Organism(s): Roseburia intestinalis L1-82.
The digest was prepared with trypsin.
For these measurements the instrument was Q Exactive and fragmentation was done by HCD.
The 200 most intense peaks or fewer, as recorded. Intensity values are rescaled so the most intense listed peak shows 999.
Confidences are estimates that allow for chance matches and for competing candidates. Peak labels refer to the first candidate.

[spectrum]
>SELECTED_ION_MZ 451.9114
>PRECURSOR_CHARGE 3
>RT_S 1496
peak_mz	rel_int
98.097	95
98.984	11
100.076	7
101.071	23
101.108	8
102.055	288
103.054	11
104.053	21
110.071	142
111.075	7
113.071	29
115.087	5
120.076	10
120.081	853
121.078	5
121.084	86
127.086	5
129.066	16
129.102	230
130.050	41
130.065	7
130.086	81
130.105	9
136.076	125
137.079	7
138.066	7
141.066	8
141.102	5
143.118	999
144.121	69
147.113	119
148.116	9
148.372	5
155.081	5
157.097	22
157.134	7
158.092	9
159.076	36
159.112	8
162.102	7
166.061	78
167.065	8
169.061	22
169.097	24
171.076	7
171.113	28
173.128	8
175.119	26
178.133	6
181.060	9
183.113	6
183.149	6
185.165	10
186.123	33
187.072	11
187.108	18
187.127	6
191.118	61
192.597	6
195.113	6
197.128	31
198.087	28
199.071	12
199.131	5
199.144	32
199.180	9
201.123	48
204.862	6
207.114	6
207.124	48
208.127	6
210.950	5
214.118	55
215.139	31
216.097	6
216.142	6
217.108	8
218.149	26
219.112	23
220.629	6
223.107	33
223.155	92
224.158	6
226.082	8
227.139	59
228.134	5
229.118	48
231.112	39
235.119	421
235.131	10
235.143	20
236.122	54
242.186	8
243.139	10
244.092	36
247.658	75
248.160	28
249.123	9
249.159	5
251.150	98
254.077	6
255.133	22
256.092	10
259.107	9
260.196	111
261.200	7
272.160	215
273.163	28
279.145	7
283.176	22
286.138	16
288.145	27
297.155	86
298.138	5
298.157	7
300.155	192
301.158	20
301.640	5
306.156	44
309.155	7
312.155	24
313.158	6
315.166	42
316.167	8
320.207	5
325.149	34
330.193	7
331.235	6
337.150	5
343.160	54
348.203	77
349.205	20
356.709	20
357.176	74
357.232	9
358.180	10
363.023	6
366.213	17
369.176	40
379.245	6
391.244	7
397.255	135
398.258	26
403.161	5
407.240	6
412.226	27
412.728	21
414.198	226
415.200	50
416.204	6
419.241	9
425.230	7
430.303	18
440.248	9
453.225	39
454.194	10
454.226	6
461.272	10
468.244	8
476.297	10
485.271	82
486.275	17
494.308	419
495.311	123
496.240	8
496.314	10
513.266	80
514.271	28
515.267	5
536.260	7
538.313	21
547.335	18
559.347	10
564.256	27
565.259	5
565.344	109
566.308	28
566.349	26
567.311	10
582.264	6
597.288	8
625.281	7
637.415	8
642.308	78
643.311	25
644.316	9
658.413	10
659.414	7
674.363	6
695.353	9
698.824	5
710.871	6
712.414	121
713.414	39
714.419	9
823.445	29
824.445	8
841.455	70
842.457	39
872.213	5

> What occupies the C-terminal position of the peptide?
Lysine [K].

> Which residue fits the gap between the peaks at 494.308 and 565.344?
Here the gap is 71.036, a match for alanine (A) with its residue mass of 71.037.

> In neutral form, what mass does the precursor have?
1352.712 Da. Working: subtract the proton mass 1.00728 from the m/z, then multiply by 3.

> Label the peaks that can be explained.
imm(K) 101.108, imm(E) 102.055, imm(H) 110.071, imm(H) M+1 111.075, imm(F) 120.081, imm(F) M+1 121.084, y1-H2O 129.102, y1-NH3 130.086, int AP-CO 141.102, a1 143.118, a1 M+1 144.121, y1 147.113, y1 M+1 148.116, int GV 157.097, int EG-CO 159.076, int EG-H2O 169.061, int AP 169.097, b1 171.113, int EG 187.072, int FA-CO 191.118, y3^2 199.131, int VE-CO 201.123, int PH-CO 207.124, int PH-CO M+1 208.127, int GGV 214.118, int FA 219.112, int HI-CO 223.155, int HI-CO M+1 224.158, int EGG-H2O 226.082, int VE 229.118, int PH 235.119, int PH M+1 236.122, y2-H2O 242.186, int EGG 244.092, y4^2 247.658, y4^2 M+1 248.160, int HI 251.150, y2 260.196, y2 M+1 261.200, a2 272.160, a2 M+1 273.163, y5^2 283.176, int GVE 286.138, b2 300.155, b2 M+1 301.158, int APH 306.156, int FAP 316.167, int EGGV 343.160, int PHI 348.203, int PHI M+1 349.205, y6^2 356.709, b3 357.176, b3 M+1 358.180, y3-H2O 379.245, y3 397.255, y3 M+1 398.258, y7-H2O^2 412.226, y7-H2O^2 M+1 412.728, b4 414.198, b4 M+1 415.200, b4 M+2 416.204, int APHI 419.241, int FAPH 453.225, int FAPH M+1 454.226, y4-H2O 476.297, a5 485.271, a5 M+1 486.275, y4 494.308, y4 M+1 495.311, y4 M+2 496.314, b5 513.266, b5 M+1 514.271, y5 565.344, y5 M+1 566.349, b6 642.308, b6 M+1 643.311, b6 M+2 644.316, y6 712.414, y6 M+1 713.414, y6 M+2 714.419, y7-H2O 823.445, y7-H2O M+1 824.445, y7 841.455, y7 M+1 842.457

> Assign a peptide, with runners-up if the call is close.
(+57.02)-LEGGVEFAPHIK (fairly high)

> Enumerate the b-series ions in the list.
b1, b2, b3, b4, b5 and b6.

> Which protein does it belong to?
3-methyl-2-oxobutanoate hydroxymethyltransferase (panB, C7GCJ1), residues 116 to 127.

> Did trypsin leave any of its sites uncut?
Zero missed sites.

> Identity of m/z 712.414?
m/z 712.414 is labelled y6, which refers to the last 6 residues (FAPHIK), charge 1+.